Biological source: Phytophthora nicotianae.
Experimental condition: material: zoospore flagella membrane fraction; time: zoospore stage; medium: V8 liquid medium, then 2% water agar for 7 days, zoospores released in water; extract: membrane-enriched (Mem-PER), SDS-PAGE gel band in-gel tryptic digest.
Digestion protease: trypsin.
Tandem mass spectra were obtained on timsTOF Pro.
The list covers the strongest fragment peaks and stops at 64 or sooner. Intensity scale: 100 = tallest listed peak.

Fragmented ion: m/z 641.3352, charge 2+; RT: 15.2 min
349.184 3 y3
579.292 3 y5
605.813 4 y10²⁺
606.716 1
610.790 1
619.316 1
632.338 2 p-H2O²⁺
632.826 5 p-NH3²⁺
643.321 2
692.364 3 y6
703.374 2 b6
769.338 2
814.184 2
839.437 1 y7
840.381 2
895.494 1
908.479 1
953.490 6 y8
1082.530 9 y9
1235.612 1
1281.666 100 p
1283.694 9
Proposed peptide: AKENFIMVSSR
Certainty: 99%
PTMs: none
Mass error: +0.9 ppm
Bond coverage: 7 of 10
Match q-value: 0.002